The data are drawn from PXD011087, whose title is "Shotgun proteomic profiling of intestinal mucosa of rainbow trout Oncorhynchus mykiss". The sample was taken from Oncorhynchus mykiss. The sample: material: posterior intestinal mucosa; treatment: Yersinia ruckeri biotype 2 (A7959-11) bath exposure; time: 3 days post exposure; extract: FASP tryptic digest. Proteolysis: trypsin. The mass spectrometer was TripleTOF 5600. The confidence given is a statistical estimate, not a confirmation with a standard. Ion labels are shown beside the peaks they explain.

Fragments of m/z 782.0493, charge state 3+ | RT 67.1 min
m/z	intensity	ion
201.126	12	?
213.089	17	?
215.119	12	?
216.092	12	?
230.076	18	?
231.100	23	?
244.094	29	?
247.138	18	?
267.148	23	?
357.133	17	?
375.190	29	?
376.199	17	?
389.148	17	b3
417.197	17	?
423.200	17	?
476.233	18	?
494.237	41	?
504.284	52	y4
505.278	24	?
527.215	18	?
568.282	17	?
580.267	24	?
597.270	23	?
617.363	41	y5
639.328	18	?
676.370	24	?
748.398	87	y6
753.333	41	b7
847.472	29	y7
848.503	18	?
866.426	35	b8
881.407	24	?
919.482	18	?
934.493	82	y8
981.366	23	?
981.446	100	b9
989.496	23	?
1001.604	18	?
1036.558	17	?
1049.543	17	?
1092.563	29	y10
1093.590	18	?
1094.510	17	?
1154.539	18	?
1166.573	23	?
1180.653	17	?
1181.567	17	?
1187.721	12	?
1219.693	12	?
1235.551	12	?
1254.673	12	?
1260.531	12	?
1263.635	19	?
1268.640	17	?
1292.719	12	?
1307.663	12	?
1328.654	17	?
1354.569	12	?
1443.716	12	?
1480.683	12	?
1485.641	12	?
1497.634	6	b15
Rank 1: DSWVHGAIDPSSGTSVMLEVTR
Est. probability: 0.90
Molecular formula: C100H158N28O35S
Theoretical neutral mass: 2343.1165 Da
Mass error: +4.1 ppm
Intensity explained: 36%
Cleavages seen: 10 of 21
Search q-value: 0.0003
Observed mass: 2343.126 Da
Order not fixed by the main ion series: D1-W3, V4-A7, P10-S12, G13-T14, E19-R22